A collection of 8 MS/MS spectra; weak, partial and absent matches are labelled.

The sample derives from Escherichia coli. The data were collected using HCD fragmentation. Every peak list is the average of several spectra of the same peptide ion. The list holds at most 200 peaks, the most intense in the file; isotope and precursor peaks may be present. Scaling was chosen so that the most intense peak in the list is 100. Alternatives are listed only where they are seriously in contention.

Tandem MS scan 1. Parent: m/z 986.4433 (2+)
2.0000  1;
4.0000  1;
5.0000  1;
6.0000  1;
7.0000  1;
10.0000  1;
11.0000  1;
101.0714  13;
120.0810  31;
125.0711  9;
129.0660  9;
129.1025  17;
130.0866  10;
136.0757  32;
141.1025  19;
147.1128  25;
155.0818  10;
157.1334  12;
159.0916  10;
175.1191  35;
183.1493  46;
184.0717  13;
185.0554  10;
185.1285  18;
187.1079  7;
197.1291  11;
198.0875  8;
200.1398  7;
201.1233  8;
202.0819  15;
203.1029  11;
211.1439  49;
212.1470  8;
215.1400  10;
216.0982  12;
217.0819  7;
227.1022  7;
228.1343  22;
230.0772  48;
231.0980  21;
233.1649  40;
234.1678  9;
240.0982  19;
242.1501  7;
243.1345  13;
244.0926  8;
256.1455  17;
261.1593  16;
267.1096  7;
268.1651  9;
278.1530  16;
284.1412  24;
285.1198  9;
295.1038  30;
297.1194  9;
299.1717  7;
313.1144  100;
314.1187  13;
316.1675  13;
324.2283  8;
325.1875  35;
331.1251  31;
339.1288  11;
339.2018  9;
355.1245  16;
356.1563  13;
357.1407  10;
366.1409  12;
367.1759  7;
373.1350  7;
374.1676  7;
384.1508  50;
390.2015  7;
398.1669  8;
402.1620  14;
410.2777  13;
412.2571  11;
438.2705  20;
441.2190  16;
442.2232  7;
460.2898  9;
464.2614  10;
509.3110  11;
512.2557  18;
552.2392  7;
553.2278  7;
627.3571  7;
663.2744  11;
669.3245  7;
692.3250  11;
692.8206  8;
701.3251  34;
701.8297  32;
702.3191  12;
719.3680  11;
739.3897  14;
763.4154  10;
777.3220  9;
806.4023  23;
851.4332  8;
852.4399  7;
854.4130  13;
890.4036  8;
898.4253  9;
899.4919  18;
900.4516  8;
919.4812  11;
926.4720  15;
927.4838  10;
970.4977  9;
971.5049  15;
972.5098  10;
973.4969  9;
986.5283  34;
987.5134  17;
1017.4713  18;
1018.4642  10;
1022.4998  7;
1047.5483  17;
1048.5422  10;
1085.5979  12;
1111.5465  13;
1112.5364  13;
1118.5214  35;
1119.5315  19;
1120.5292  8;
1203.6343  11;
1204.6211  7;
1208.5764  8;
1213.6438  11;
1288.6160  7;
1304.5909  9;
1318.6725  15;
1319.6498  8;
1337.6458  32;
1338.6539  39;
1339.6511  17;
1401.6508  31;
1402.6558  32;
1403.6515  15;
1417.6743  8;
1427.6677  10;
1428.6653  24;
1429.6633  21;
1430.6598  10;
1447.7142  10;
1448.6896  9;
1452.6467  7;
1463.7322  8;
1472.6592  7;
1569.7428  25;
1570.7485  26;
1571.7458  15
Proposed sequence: N[Deamidated]N[Deamidated]TAPAPWTYDNIAYMK
Confidence in the match: 0.90
Modified residues: deamidation on N1 and deamidation on N2
Formula: C89H126N20O29S
Assigned peaks: 701.3251 y11++ | 136.0757 Imm-Y | 1402.6558 y11 isotope | 701.8297 y11++ isotope | 1401.6508 y11 | 1570.7485 y13 isotope | 1569.7428 y13 | 147.1128 y1 | 1017.4713 y8 | 512.2557 y4 | 129.1025 y1-H2O | 278.1530 y2 | 441.2190 y3 | 1571.7458 y13 2nd isotope | 1403.6515 y11 2nd isotope | 739.3897 y6 | 854.4130 y7 | 692.3250 y11-H2O++ | 159.0916 Imm-W | 130.0866 y1-NH3 | 1018.4642 y8 isotope | 1304.5909 y10 | 692.8206 y11-H2O++ isotope | 442.2232 y3 isotope | 553.2278 b6-H2O | 1472.6592 y12

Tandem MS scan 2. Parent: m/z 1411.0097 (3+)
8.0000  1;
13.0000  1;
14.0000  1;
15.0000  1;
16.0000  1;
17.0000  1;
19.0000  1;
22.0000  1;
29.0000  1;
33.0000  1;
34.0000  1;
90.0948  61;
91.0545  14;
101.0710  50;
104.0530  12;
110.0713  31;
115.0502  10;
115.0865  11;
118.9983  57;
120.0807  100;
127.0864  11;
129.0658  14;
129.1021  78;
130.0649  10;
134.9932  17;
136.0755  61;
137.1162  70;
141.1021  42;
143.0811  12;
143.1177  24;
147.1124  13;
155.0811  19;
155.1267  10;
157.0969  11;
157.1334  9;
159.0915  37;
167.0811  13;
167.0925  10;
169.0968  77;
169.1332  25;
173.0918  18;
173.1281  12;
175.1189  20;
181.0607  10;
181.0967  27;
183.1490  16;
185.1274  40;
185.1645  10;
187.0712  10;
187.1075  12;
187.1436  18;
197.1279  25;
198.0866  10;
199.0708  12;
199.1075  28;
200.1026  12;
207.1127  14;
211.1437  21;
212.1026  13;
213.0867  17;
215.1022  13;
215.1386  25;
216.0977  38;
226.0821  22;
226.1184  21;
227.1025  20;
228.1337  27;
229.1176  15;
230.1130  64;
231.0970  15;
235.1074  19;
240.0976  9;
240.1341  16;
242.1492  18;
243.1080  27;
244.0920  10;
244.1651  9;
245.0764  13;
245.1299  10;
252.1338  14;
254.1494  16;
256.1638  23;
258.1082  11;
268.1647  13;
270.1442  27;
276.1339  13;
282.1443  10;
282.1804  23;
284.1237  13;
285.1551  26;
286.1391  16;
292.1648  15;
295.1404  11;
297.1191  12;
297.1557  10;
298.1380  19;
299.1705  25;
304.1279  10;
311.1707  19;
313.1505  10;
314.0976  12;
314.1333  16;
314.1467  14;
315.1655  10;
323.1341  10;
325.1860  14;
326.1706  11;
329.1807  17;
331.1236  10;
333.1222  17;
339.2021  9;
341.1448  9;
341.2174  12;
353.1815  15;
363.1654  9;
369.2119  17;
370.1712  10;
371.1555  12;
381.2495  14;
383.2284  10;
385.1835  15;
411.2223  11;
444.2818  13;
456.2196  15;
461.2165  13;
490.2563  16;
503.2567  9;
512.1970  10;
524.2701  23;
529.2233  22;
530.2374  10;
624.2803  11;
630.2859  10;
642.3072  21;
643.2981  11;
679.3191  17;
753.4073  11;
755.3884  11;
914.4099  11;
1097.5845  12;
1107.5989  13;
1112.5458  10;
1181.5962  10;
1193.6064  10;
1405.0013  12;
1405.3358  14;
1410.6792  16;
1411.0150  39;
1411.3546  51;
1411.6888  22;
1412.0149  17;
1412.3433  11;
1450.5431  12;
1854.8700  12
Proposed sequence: NQAAAMGGN[Deamidated]VIYGISSPSQGMLSSFVPTDSQIIGQVYKCPN
Confidence in the match: 0.50
Assigned peaks: 120.0807 Imm-F | 230.1130 y2 | 136.0755 Imm-Y | 1411.3546 precursor+++ isotope | 101.0710 Imm-Q | 1411.0150 precursor+++ | 243.1080 b2 | 1411.6888 precursor+++ 2nd isotope | 226.0821 b2-NH3 | 333.1222 y3 | 1412.0149 precursor+++ 3rd isotope | 213.0867 y2-NH3 | 385.1835 b4 | 456.2196 b5 | 1405.3358 precursor-H2O+++ isotope | 314.1467 b3 | 212.1026 y2-H2O | 461.2165 y4 | 1405.0013 precursor-H2O+++ | 104.0530 Imm-M | 297.1191 b3-NH3 | 624.2803 y5 | 115.0502 y1-H2O | 304.1279 y5-NH3++

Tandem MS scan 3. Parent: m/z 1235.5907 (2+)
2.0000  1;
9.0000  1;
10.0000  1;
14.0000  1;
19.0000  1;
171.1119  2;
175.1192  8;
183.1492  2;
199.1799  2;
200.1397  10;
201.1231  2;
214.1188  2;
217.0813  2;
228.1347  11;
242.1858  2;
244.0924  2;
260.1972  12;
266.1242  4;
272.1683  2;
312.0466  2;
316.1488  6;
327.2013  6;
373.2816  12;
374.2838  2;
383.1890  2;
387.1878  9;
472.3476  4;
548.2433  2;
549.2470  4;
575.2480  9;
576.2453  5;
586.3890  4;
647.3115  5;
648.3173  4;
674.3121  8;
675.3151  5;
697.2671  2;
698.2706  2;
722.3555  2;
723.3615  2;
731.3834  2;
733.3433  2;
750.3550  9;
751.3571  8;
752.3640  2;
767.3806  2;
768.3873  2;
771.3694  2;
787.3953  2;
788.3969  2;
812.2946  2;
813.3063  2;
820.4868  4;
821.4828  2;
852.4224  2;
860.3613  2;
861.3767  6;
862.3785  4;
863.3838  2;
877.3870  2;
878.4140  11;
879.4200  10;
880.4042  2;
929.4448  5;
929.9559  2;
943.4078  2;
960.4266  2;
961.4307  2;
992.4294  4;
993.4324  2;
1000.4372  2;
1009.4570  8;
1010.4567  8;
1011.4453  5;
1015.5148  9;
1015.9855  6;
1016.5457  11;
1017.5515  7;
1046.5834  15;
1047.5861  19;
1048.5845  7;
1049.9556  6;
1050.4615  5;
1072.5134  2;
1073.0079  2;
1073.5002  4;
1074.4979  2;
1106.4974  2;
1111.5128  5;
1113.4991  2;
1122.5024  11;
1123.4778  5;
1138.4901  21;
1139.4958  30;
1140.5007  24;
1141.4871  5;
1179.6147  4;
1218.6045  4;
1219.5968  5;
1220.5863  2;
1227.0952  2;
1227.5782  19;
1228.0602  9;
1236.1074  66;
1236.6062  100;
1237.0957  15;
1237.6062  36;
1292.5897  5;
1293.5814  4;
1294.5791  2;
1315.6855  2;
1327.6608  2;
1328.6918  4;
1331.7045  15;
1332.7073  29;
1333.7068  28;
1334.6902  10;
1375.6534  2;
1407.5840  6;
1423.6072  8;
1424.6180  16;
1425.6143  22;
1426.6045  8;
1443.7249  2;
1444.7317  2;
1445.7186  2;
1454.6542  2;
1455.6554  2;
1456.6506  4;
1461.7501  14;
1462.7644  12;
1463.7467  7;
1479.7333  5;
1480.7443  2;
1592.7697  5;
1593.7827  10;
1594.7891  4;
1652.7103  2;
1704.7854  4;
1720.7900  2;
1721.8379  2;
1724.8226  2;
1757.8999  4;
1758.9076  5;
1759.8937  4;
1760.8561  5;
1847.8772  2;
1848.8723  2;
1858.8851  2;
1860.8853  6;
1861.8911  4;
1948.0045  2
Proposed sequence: NIVDGNHQMEPGMPESFN[Deamidated]VLLK
Confidence in the match: 0.99
Modified residues: deamidation on N18
Formula: C107H168N28O35S2
Assigned peaks: 1332.7073 y12 | 1333.7068 y12 isotope | 1138.4901 b10 | 1047.5861 y9 | 1461.7501 y13 | 1462.7644 y13 isotope | 260.1972 y2 | 373.2816 y3 | 878.4140 b8 | 228.1347 b2 | 879.4200 b8 isotope | 200.1397 a2 | 1334.6902 y12 2nd isotope | 1593.7827 y14 isotope | 750.3550 b7 | 1009.4570 b9 | 1423.6072 b13 | 1010.4567 b9 isotope | 751.3571 b7 isotope | 1048.5845 y9 isotope | 1463.7467 y13 2nd isotope | 861.3767 b8-NH3 | 327.2013 b3 | 929.4448 y16++ | 1592.7697 y14 | 1219.5968 y11-NH3 isotope | 1292.5897 b12 | 1011.4453 b9 2nd isotope | 1594.7891 y14 2nd isotope | 862.3785 b8-NH3 isotope | 1293.5814 b12 isotope | 1218.6045 y11-NH3 | 1073.5002 y19++ 2nd isotope | 472.3476 y4 | 992.4294 b9-NH3 | 1072.5134 y19++ | 1720.7900 y15 | 374.2838 y3 isotope | 722.3555 y13-H2O++ | 1294.5791 b12 2nd isotope | 733.3433 b7-NH3 | 1227.0952 precursor-NH3++ | 1444.7317 y13-NH3 | 1315.6855 y12-NH3 | 860.3613 b16-NH3++ | 752.3640 b7 2nd isotope | 1073.0079 y19++ isotope | 731.3834 y13++ | 929.9559 y16++ isotope | 863.3838 b8-NH3 2nd isotope | 993.4324 b9-NH3 isotope | 1443.7249 y13-H2O | 852.4224 y15-NH3++ | 1445.7186 y13-NH3 isotope | 242.1858 y2-H2O | 1113.4991 y20-NH3++ | 1220.5863 y11-NH3 2nd isotope

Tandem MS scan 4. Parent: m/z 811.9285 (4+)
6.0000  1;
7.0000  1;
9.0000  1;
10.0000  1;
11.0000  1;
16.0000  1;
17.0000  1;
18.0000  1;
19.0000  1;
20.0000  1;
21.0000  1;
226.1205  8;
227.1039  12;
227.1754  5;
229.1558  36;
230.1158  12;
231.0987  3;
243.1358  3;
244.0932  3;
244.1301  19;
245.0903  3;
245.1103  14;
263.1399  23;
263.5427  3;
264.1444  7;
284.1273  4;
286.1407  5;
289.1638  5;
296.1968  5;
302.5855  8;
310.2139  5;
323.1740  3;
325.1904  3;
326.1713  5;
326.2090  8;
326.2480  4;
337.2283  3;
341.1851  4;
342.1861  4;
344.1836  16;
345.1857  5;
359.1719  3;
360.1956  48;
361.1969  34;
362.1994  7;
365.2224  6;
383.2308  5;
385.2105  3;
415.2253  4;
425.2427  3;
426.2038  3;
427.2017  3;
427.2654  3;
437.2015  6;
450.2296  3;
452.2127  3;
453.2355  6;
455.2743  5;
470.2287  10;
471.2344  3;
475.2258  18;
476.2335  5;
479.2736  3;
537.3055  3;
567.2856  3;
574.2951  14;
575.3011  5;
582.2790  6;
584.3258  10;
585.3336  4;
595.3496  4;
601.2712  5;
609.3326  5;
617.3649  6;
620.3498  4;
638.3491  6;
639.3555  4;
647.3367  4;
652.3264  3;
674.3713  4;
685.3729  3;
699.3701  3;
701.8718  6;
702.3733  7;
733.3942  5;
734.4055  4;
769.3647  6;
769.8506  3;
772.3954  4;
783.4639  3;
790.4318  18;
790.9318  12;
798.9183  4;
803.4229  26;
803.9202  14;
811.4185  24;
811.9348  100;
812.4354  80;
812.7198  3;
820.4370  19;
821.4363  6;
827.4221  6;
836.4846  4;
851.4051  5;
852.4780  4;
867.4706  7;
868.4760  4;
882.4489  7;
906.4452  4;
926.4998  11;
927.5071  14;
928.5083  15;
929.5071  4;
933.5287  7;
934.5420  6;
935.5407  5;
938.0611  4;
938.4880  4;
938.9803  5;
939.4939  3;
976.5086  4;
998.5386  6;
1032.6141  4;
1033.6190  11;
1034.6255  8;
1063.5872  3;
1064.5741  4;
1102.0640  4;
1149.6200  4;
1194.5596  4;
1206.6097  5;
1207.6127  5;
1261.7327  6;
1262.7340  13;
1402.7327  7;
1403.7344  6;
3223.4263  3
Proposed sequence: N[Deamidated]KPEAQFQLMN[Deamidated]LLSLLPVGTDIFVVGENR
Confidence in the match: 0.90
Modified residues: deamidation on N1 and deamidation on N11
Formula: C146H234N36O45S
Assigned peaks: 811.9348 precursor++++ | 803.4229 y7-NH3 | 244.1301 b2 | 820.4370 y7 | 475.2258 y4 | 574.2951 y5 | 227.1039 b2-NH3 | 470.2287 b4 | 226.1205 b2-H2O | 933.5287 y8 | 1402.7327 y13 | 702.3733 y13++ isotope | 934.5420 y8 isotope | 821.4363 y7 isotope | 1403.7344 y13 isotope | 701.8718 y13++ | 310.2139 internal LPV | 286.1407 internal VGE | 1206.6097 y11 | 289.1638 y2 | 935.5407 y8 2nd isotope | 476.2335 y4 isotope | 1207.6127 y11 isotope | 575.3011 y5 isotope | 326.1713 b6-H2O++ | 1149.6200 y10 | 341.1851 b3 | 426.2038 internal PEAQ | 471.2344 b4 isotope | 652.3264 b11++ | 385.2105 internal VVGE | 452.2127 b4-H2O | 323.1740 b3-H2O

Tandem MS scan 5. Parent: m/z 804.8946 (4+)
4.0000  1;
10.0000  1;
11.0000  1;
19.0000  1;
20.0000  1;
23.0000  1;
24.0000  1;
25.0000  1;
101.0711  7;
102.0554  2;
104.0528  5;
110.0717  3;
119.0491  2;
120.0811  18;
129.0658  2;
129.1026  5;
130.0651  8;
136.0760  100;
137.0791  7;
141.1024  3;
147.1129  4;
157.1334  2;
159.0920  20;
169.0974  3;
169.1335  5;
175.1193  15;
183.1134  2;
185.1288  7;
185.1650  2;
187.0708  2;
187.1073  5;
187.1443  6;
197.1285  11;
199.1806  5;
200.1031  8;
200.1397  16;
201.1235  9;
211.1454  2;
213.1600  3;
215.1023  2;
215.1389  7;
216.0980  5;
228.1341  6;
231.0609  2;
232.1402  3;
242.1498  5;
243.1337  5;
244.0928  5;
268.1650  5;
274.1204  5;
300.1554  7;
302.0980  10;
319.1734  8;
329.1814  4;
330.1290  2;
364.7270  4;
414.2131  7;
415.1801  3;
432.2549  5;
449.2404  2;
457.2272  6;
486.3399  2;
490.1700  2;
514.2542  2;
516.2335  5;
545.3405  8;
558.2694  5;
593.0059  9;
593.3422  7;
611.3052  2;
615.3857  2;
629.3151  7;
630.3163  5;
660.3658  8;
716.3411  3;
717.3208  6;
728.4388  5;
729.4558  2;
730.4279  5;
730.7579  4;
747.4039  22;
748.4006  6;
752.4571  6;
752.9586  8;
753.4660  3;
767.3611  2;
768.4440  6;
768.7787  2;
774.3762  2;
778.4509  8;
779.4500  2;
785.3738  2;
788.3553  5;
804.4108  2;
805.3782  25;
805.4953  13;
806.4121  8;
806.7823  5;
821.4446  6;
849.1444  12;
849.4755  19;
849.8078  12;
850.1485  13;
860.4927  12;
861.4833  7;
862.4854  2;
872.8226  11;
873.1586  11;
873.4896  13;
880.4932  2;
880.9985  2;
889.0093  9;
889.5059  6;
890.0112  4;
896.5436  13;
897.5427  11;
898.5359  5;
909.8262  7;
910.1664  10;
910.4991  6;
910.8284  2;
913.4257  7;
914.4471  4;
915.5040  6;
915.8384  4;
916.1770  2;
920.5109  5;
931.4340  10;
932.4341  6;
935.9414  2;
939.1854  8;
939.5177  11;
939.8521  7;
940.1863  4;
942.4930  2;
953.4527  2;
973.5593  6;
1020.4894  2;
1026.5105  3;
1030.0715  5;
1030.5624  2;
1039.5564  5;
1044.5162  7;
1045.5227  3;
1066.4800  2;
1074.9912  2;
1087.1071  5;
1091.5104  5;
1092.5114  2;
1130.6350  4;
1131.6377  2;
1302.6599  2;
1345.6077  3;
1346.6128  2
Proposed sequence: NLWLN[Deamidated]TGHGTLGWTMAC[Carbamidomethyl]GSGQLLSDLLSGR
Confidence in the match: 0.85
Modified residues: deamidation on N5 and carbamidomethylation on C17
Formula: C139H218N40O44S2
Assigned peaks: 747.4039 y7 | 159.0920 Imm-W | 200.1397 a2 | 175.1193 y1 | 860.4927 y8 | 545.3405 y5 | 319.1734 y3 | 660.3658 y6 | 861.4833 y8 isotope | 414.2131 b3 | 101.0711 Imm-Q | 228.1341 b2 | 973.5593 y9 | 748.4006 y7 isotope | 104.0528 Imm-M | 432.2549 y4 | 329.1814 internal GTLG | 232.1402 y2 | 110.0717 Imm-H | 862.4854 y8 2nd isotope

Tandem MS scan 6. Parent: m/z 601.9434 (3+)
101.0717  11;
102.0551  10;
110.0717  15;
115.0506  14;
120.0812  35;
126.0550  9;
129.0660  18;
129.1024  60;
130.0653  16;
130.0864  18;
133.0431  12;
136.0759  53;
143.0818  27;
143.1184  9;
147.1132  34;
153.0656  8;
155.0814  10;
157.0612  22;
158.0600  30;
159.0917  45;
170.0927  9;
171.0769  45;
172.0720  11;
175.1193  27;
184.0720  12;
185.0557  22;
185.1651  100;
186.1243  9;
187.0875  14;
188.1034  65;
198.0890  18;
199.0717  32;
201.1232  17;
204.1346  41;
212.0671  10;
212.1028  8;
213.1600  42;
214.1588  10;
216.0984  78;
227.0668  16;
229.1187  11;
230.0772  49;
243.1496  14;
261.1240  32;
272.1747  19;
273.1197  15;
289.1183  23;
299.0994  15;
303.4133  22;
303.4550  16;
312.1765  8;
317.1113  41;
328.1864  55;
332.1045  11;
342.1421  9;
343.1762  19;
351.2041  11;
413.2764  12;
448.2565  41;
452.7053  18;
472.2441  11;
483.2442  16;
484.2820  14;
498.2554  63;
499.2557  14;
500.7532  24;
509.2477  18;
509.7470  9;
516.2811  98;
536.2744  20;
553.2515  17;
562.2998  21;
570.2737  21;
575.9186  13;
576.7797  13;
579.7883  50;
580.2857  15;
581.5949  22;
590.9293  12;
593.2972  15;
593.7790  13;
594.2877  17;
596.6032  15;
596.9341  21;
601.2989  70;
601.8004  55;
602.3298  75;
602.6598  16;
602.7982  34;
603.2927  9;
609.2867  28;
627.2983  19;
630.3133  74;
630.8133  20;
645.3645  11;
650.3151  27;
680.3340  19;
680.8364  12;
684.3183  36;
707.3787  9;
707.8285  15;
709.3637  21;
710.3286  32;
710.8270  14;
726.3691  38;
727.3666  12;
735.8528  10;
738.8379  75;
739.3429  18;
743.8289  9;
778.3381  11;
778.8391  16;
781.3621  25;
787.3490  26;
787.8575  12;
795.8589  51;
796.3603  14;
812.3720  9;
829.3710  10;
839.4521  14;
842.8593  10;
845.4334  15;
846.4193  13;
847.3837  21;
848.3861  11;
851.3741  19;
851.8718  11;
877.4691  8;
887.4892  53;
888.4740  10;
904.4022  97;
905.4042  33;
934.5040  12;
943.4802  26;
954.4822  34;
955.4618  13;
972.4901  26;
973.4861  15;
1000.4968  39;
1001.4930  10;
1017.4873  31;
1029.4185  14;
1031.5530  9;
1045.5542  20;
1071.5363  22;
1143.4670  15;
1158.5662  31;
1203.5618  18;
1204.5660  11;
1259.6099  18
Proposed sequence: N[Deamidated]NSQGVWLGYNSGNHR
Confidence in the match: 0.55
Alternatives: NN[Deamidated]SQGVWLGYNSGNHR (0.40)
Localization is not certain.
Assigned peaks for the leading candidate: 904.4022 y8 | 136.0759 Imm-Y | 230.0772 b2 | 159.0917 Imm-W | 317.1113 b3 | 684.3183 y6 | 905.4042 y8 isotope | 1017.4873 y9 | 175.1193 y1 | 289.1183 a3 | 847.3837 y7 | 570.2737 y5 | 680.3340 y12++ | 343.1762 internal GVW | 509.2477 y9++ | 452.7053 y8++ | 1203.5618 y10 | 553.2515 y5-NH3 | 594.2877 y10-NH3++ isotope | 483.2442 y4 | 273.1197 internal SQG | 110.0717 Imm-H | 299.0994 b3-H2O | 593.7790 y10-NH3++ | 680.8364 y12++ isotope | 101.0717 Imm-Q | 848.3861 y7 isotope | 1204.5660 y10 isotope | 735.8528 y13-NH3++ | 829.3710 y7-H2O | 212.0671 b2-H2O | 509.7470 y9++ isotope | 312.1765 y2

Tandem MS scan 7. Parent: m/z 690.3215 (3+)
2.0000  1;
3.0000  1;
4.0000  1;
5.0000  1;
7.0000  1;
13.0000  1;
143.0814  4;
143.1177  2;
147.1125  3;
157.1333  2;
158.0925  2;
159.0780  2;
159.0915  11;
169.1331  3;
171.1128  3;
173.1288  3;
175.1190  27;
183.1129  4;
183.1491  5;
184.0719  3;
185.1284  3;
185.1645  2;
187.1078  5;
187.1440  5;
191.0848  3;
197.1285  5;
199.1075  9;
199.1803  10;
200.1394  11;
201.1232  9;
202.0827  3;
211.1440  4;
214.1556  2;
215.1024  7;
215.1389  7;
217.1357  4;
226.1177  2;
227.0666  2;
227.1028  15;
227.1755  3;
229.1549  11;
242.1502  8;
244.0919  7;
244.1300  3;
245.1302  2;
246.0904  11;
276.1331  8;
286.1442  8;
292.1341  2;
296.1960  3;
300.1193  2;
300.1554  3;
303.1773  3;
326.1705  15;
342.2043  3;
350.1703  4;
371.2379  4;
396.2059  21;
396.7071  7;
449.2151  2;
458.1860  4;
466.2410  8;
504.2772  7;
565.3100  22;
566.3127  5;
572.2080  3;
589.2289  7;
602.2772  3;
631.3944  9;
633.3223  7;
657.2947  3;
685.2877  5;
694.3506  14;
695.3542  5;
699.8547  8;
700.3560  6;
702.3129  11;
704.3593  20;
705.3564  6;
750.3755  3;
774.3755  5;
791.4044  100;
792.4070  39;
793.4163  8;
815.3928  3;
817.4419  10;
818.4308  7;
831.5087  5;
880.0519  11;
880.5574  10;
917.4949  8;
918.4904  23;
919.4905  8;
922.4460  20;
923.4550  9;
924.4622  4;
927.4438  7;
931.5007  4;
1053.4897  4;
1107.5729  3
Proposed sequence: MNLDDIINSMMPEVYQR
Confidence in the match: 0.99
Modified residues: none
Formula: C87H141N23O29S3
Assigned peaks: 791.4044 y6 | 792.4070 y6 isotope | 175.1190 y1 | 565.3100 y4 | 396.2059 y6++ | 922.4460 y7 | 326.1705 internal PEV | 227.1028 internal PE | 694.3506 y5 | 246.0904 b2 | 702.3129 b6 | 199.1803 internal II-CO | 199.1075 internal PE-CO | 923.4550 y7 isotope | 793.4163 y6 2nd isotope | 466.2410 y3 | 589.2289 b5 | 396.7071 y6++ isotope | 774.3755 y6-NH3 | 566.3127 y4 isotope | 685.2877 b6-NH3 | 695.3542 y5 isotope | 1053.4897 y8 | 458.1860 internal NLDD | 924.4622 y7 2nd isotope | 227.1755 internal II | 815.3928 b7 | 572.2080 b5-NH3 | 303.1773 y2 | 184.0719 internal NS-H2O | 202.0827 internal NS | 342.2043 internal DII | 449.2151 y3-NH3 | 292.1341 internal YQ | 158.0925 y1-NH3

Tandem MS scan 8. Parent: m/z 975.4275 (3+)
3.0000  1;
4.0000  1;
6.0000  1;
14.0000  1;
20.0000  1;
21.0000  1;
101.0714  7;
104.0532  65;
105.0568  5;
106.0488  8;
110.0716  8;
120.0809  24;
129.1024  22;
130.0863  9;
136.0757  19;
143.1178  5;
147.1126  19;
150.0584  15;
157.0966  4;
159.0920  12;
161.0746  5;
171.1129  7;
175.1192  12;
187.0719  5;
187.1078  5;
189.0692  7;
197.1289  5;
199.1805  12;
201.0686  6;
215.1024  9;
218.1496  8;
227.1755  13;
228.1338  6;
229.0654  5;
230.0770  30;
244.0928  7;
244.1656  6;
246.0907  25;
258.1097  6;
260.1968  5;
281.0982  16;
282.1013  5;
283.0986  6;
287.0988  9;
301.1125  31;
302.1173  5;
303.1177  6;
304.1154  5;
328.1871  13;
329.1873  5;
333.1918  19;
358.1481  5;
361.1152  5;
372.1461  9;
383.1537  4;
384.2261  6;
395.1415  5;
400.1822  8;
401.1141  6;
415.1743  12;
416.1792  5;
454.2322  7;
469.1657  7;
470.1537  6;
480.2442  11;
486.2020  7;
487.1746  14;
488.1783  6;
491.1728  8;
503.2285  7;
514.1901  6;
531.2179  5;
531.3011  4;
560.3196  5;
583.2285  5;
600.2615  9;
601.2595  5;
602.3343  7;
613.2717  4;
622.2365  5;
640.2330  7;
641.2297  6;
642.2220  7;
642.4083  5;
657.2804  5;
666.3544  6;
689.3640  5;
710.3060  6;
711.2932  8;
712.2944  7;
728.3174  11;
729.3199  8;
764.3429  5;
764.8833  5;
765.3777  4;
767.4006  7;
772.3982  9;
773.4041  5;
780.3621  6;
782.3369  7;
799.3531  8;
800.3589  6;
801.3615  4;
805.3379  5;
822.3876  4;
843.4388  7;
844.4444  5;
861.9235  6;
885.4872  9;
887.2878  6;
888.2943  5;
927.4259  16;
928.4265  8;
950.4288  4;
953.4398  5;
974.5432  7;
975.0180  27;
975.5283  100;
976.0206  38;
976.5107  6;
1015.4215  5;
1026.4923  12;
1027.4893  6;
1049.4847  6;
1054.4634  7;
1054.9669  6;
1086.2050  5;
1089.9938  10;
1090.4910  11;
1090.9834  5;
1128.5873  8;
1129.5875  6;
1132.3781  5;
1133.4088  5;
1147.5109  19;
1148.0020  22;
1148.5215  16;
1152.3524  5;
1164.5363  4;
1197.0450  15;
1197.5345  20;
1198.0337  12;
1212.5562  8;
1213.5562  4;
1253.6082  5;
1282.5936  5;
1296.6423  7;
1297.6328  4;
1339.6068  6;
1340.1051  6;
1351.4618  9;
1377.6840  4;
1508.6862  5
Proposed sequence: MN[Deamidated]N[Deamidated]GLVDASDFDDERN[Deamidated]GWPVEQVWK
Confidence in the match: 0.99
Modified residues: deamidation on N2, deamidation on N3 and deamidation on N16
Formula: C127H182N32O46S
Assigned peaks: 104.0532 Imm-M | 120.0809 Imm-F | 129.1024 y1-H2O | 1148.0020 y19++ isotope | 1197.5345 y20++ isotope | 1147.5109 y19++ | 147.1126 y1 | 333.1918 y2 | 1148.5215 y19++ 2nd isotope | 1197.0450 y20++ | 328.1871 internal LVD | 1198.0337 y20++ 2nd isotope | 159.0920 Imm-W | 1090.4910 y18++ isotope | 1089.9938 y18++ | 130.0863 y1-NH3 | 885.4872 y7 | 1128.5873 y9 | 1054.4634 y17++ | 454.2322 internal PVEQ | 101.0714 Imm-Q | 1340.1051 y23++ isotope | 514.1901 b5-H2O | 1129.5875 y9 isotope | 401.1141 b4-H2O | 1054.9669 y17++ isotope | 1339.6068 y23++ | 953.4398 y15++ | 329.1873 internal LVD isotope | 560.3196 y4 | 1090.9834 y18++ 2nd isotope | 764.8833 y12++ | 229.0654 b2-H2O | 105.0568 Imm-M isotope | 689.3640 y5 | 822.3876 y13++ | 613.2717 b6-H2O | 765.3777 y12++ isotope